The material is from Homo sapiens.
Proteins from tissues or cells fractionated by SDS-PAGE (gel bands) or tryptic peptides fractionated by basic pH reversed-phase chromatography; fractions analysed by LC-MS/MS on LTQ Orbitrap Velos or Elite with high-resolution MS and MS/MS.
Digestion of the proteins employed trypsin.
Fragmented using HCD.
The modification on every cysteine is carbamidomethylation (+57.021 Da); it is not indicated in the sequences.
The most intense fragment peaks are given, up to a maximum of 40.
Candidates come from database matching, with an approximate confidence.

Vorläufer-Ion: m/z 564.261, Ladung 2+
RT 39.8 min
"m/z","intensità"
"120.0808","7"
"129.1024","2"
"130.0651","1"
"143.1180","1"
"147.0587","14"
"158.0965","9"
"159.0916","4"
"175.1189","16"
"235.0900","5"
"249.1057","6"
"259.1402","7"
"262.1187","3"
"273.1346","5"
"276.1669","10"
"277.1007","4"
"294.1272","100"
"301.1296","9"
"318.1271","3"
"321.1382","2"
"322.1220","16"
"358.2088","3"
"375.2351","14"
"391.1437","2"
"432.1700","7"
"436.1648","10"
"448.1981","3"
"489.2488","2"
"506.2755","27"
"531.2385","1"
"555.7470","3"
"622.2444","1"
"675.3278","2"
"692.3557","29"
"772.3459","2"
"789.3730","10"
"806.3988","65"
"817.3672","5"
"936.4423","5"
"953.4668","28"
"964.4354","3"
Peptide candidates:
1. (carb)-MFNWMVTR (high)
Modified residues: carbamylation on the N-terminus
Chemical formula: C50H74N14O12S2
Theoretical neutral mass: 1126.5052 Da
Neutral mass: 1126.507 Da
Residues the ladder does not order: none
Ion assignments:
175.1189 → y1+
276.1669 → y2+
375.2351 → y3+
506.2755 → y4+
692.3557 → y5+
806.3988 → y6+
953.4668 → y7+
322.1220 → b2+
436.1648 → b3+
622.2444 → b4+
259.1402 → y2-NH3+
358.2088 → y3-NH3+
489.2488 → y4-NH3+
675.3278 → y5-NH3+
789.3730 → y6-NH3+
936.4423 → y7-NH3+
147.0587 → a1+
294.1272 → a2+
555.7470 → parent-NH3++
262.1187 → FN internal
273.1346 → NW-CO internal
301.1296 → NW internal
318.1271 → WM internal
432.1700 → NWM internal
448.1981 → FNW internal
531.2385 → NWMV internal
120.0808 → immonium F
159.0916 → immonium W